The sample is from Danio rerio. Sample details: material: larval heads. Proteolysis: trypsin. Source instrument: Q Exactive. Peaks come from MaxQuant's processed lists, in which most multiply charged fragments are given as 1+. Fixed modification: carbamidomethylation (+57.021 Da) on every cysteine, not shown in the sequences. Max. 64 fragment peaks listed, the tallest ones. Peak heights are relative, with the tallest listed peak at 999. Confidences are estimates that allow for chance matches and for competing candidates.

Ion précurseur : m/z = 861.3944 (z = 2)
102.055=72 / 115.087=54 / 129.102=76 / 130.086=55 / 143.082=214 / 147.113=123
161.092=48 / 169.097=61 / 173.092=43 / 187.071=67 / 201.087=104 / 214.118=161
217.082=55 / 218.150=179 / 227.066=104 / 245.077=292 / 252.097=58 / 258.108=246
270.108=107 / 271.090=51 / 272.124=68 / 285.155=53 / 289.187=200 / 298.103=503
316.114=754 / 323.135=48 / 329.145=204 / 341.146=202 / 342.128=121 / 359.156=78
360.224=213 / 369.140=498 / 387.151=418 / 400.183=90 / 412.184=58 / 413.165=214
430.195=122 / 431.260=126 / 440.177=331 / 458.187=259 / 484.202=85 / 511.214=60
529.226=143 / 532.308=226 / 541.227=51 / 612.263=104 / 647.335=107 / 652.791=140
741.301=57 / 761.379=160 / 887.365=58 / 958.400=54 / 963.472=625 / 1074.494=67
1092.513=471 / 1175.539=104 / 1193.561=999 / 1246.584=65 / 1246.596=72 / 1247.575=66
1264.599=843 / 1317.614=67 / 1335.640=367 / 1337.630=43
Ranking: {"EDAAAATETTNDTAAAAK": 0.99}
Elemental formula: C68H112N20O32; Monoisotopic mass: 1720.7752 Da; Precursor mass error: -0.5 ppm; Cleavages seen: 15 of 17; Protein: Brain acid soluble protein 1 homolog (basp1, Q1RM09); Organism: Danio rerio; Order not shown by the fragments: E1-D2
Interpreted peaks: 102.055 (a1); 115.087 (int(AA-CO)); 129.102 (y1-H2O); 130.086 (y1-NH3); 143.082 (int(AA)); 147.113 (y1); 173.092 (int(AT)); 187.071 (int(DA)); 214.118 (int(AAA)); 217.082 (a2); 218.150 (y2); 227.066 (b2-H2O); 245.077 (b2); 258.108 (int(DAA)); 285.155 (int(AAAA)); 289.187 (y3); 298.103 (b3-H2O); 316.114 (b3); 329.145 (int(DAAA)); 359.156 (a4); 360.224 (y4); 369.140 (b4-H2O); 387.151 (b4); 430.195 (a5); 431.260 (y5); 440.177 (b5-H2O); 458.187 (b5); 511.214 (b6-H2O); 529.226 (b6); 532.308 (y6); 612.263 (b7-H2O); 647.335 (y7); 741.301 (b8-H2O); 761.379 (y8); 963.472 (y10); 1092.513 (y11); 1193.561 (y12); 1246.596 (y13-H2O); 1247.575 (y13-NH3); 1264.599 (y13); 1335.640 (y14)